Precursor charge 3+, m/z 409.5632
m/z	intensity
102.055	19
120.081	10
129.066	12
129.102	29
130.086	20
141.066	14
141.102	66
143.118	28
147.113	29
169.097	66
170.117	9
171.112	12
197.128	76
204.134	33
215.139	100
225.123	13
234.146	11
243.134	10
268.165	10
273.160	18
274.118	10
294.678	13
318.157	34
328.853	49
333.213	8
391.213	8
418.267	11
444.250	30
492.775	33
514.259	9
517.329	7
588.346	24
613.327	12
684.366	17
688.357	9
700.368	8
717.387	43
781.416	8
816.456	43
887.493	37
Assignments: 147.113 y1, 204.134 y2, 588.346 y5, 294.678 y5²⁺, 717.387 y6, 816.456 y7, 887.493 y8, 444.250 y8²⁺, 492.775 y9²⁺, 328.853 y9³⁺, 243.134 b2, 129.102 y1-H2O, 130.086 y1-NH3, 700.368 y6-NH3, 225.123 b2-H2O, 102.055 a1, 215.139 a2, 141.102 internal-PA-CO, 143.118 internal-AV-CO, 169.097 internal-PA, 171.112 internal-AV, 268.165 internal-PAV, 514.259 internal-ELRN[Deamidated]
Possible identities:
1. ELPAVELRN[Deamidated]GK: almost certain
Modifications: deamidation on N9 | Monoisotopic mass: 1225.6667 Da | Matched intensity: 73% | Protein match: Ubiquitin carboxyl-terminal hydrolase 3 (USP3, Q9Y6I4) | Residues: 189-199 | Order not shown by the fragments: E1-L2, L7-N9

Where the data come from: The sample was taken from Homo sapiens. Experimental condition: method: Q Exactive, LC-MS/MS. Digestion protease: trypsin. Fragmented by HCD.